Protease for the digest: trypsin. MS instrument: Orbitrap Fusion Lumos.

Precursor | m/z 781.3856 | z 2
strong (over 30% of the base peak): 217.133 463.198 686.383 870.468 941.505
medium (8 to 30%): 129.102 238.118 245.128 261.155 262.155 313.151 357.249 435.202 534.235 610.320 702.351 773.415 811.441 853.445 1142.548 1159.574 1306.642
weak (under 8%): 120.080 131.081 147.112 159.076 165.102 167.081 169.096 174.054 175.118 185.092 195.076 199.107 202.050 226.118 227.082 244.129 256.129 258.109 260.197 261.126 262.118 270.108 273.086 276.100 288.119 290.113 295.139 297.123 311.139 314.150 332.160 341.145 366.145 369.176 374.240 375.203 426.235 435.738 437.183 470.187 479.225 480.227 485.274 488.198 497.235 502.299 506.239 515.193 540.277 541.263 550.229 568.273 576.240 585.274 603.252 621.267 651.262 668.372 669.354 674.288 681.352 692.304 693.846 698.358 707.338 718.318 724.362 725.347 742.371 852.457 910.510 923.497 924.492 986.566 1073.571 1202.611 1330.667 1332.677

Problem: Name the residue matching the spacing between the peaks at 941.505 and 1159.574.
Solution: The residue mass of tryptophan (W) with dioxidation is 218.069, which matches the gap of 218.069.

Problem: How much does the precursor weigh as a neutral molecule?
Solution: (m/z − 1.00728) × 2 = 1560.757 Da.

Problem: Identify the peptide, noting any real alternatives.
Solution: ASPFW(diox)APSPSQLNK
ID confidence: 90%

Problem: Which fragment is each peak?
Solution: {"120.08": "imm(F)", "129.10": "y1-18", "131.08": "a2", "147.11": "y1", "159.08": "b2", "167.08": "internal SP-18", "169.10": "internal AP", "185.09": "internal SP", "217.13": "internal PF-28", "238.12": "b3-18", "244.13": "y2-17", "245.13": "internal PF", "256.13": "b3", "261.16": "y2", "262.12": "internal W(diox)A-28", "290.11": "internal W(diox)A", "295.14": "internal PSQ-18", "313.15": "internal PSQ", "314.15": "internal SPF-18", "332.16": "internal SPF", "366.15": "internal FW(diox)", "369.18": "internal PSPS", "374.24": "y3", "426.24": "internal PSQL", "435.74": "y8^2+", "437.18": "internal FW(diox)A", "463.20": "internal PFW(diox)", "485.27": "y4-17", "497.24": "internal PSPSQ", "502.30": "y4", "534.24": "internal PFW(diox)A", "540.28": "internal PSQLN", "550.23": "internal SPFW(diox)", "603.25": "b5-18", "610.32": "internal PSPSQL", "621.27": "b5", "668.37": "y6-18", "669.35": "y6-17", "674.29": "b6-18", "686.38": "y6", "692.30": "b6", "702.35": "y12^2+", "718.32": "internal PFW(diox)APS", "773.42": "y7", "852.46": "y8-18", "853.45": "y8-17", "870.47": "y8", "923.50": "y9-18", "941.51": "y9", "1142.55": "y10-17", "1159.57": "y10", "1306.64": "y11"}

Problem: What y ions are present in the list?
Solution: y1, y2, y3, y4, y6, y7, y8, y9, y10, y11 and y12.

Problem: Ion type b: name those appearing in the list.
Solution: b2, b3, b5 and b6.

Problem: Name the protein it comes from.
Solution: Uncharacterized protein (CLI71_01770, A0A2A6EIA8), residues 216 to 229; it is shared, with other genes numbering 8.